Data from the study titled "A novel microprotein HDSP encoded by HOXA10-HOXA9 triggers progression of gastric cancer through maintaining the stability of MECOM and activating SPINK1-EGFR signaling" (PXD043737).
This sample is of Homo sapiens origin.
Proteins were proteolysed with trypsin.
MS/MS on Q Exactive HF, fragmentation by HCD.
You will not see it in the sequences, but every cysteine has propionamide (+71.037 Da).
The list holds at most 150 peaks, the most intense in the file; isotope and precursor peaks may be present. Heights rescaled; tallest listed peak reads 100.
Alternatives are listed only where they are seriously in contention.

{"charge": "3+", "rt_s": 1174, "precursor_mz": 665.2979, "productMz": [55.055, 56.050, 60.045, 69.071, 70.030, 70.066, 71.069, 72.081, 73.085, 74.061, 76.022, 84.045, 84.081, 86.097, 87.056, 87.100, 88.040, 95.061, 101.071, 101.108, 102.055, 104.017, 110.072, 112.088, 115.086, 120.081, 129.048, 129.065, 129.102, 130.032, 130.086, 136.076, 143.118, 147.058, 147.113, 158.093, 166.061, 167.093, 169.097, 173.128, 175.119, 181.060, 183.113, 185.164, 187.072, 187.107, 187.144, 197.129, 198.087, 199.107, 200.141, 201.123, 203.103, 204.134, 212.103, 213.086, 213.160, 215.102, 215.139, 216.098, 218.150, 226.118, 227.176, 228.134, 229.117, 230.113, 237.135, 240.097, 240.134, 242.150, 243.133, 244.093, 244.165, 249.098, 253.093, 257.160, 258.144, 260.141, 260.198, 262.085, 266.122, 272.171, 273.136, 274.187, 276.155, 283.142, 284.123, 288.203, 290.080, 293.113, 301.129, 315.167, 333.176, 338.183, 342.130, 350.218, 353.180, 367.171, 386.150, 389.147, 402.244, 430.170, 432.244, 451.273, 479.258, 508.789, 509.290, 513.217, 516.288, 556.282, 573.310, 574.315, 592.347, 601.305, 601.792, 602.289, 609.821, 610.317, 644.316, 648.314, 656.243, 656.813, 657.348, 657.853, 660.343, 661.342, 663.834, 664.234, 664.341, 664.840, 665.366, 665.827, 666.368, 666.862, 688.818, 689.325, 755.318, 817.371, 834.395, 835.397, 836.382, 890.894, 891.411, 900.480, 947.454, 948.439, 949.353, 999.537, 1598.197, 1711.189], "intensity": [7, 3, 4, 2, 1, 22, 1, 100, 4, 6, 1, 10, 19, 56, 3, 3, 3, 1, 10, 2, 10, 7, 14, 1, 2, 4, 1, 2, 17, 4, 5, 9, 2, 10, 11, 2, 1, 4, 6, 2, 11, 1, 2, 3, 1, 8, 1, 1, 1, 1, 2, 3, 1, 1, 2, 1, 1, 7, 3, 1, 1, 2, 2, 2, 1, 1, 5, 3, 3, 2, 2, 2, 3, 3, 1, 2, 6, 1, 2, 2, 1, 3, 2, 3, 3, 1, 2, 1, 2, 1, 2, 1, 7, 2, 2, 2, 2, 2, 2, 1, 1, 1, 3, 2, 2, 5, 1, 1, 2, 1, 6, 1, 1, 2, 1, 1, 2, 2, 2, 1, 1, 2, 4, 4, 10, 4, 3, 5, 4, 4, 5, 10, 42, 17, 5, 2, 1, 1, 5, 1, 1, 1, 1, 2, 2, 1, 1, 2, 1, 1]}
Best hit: VDCTQHYELCSGNQVR, almost certain, 99%
Formula: C81H128N26O29S2
Mass error: -3.2 ppm
Bond coverage: 11 of 15
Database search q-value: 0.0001
Taxon: Homo sapiens
Residues whose order the peaks leave open: V1-D2, T4-Q5, Y7-L9
Explained peaks: {"72.081": "imm. V", "86.097": "imm. L/I", "110.072": "imm. H", "175.119": "y1+", "660.343": "y6+", "102.055": "imm. E", "101.071": "imm. Q", "84.045": "imm. E-H2O", "136.076": "imm. Y", "187.107": "a2+", "215.102": "b2+", "573.310": "y5+", "74.061": "imm. T", "688.818": "y11++", "834.395": "y7+", "73.085": "imm. V M+1", "661.342": "y6+ M+1", "60.045": "imm. S", "87.056": "imm. N", "215.139": "EL-CO internal", "274.187": "y2+", "88.040": "imm. D", "87.100": "imm. L/I M+1", "367.171": "TQH internal", "301.129": "HY internal", "262.085": "CS internal", "290.080": "DC internal", "689.325": "y11++ M+1", "516.288": "y4+", "228.134": "QV internal", "243.133": "EL internal", "212.103": "TQ-H2O internal", "200.141": "QV-CO internal", "273.136": "HY-CO internal", "257.160": "y2-NH3+", "158.093": "y1-NH3+", "835.397": "y7+ M+1", "293.113": "YE internal", "574.315": "y5+ M+1", "266.122": "QH internal", "556.282": "y5-NH3+", "112.088": "imm. R-NH3", "389.147": "b3+", "755.318": "b6+", "402.244": "y3+", "230.113": "TQ internal", "430.170": "HYE internal"}